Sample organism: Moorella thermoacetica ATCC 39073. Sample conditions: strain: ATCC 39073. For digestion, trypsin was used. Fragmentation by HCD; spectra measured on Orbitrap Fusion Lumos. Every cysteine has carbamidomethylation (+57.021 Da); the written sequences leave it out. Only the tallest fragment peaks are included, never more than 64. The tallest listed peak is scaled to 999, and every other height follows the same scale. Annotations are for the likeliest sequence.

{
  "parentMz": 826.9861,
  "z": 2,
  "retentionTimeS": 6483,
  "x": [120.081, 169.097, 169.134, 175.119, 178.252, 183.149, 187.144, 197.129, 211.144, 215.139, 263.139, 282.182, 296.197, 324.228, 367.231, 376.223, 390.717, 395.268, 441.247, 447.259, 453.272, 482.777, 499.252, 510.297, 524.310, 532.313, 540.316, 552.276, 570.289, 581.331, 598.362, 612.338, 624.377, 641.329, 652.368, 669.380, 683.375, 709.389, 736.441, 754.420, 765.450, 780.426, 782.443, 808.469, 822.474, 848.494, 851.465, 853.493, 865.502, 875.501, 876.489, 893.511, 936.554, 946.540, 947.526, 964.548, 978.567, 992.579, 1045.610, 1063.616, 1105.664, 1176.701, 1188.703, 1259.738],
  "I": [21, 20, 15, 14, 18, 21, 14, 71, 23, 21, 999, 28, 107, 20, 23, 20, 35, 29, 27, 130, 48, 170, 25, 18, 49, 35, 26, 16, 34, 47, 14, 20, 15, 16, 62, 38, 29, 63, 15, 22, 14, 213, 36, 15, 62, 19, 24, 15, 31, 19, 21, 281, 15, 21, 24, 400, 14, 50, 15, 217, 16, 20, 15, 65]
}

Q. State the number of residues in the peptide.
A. Peptide length = 16 residues.

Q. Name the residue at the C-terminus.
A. F, phenylalanine.

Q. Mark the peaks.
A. 263.139 = y2 +PF, 376.223 = y3 +I, 169.097 = b2 +AP, 282.182 = b3 +I, 395.268 = b4 +L, 524.310 = b5 +E, 581.331 = b6 +G, 652.368 = b7 +A, 780.426 = b8 +Q, 893.511 = b9 +L, 964.548 = b10 +A, 1063.616 = b11 +V, 1176.701 = b12 +L, 875.501 = b9-H2O, 876.489 = b9-NH3, 946.540 = b10-H2O, 947.526 = b10-NH3, 1045.610 = b11-H2O, 1259.738 = b13-H2O, 624.377 = a7, 936.554 = a10, 183.149 = int(PI-CO), 187.144 = int(LT-CO), 197.129 = int(LT-H2O), 211.144 = int(PI), 215.139 = int(LT), 324.228 = int(PIL), 453.272 = int(PILE), 510.297 = int(PILEG), 120.081 = imm F

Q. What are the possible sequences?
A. APILEGAQLAVLTIPF
Confidence in the match: 0.99

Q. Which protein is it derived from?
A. Dissimilatory sulfite reductase alpha subunit (Moth_1601, Q2RI32), residues 368 to 383; the same sequence is also encoded elsewhere (other genes: 1).

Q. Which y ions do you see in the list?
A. y2 and y3.

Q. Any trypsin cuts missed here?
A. None were missed.